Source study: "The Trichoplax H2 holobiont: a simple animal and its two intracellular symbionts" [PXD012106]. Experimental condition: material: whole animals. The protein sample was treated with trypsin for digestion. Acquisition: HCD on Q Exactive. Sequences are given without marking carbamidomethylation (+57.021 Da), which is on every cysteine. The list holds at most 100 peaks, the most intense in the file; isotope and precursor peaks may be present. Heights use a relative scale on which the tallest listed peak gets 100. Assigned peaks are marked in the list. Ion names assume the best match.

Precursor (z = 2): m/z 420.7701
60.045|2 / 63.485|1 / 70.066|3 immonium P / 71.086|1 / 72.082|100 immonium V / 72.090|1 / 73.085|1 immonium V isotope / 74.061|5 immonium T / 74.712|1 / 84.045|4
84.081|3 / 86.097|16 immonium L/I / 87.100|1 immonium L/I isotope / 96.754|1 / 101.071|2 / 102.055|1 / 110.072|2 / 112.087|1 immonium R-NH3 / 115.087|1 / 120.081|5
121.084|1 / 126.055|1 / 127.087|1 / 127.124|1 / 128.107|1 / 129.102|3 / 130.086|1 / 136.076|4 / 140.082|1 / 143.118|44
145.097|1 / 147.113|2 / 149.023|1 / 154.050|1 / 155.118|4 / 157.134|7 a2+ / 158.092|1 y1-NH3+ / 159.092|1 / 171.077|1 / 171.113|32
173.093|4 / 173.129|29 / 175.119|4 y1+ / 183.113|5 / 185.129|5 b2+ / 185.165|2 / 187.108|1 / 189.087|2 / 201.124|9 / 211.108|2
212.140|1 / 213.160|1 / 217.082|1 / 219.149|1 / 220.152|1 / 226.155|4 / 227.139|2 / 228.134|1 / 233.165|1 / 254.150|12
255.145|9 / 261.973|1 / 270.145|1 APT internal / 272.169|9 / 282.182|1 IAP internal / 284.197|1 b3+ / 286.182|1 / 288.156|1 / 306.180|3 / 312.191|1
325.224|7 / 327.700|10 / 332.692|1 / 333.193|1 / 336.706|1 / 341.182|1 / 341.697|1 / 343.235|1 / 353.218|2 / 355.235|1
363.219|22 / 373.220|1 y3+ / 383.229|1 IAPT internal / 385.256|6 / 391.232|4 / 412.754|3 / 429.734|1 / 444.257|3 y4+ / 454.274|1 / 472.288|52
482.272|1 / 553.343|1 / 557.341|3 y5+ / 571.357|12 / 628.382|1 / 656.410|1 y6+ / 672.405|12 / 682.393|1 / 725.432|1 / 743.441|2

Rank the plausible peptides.
AIVIAPTR (highly likely) / AIVIATPR (less likely)

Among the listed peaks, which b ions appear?
b2 and b3.

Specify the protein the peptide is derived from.
RNA helicase (TRIADDRAFT_55837, B3RW01, Trichoplax adhaerens), residues 166 to 173.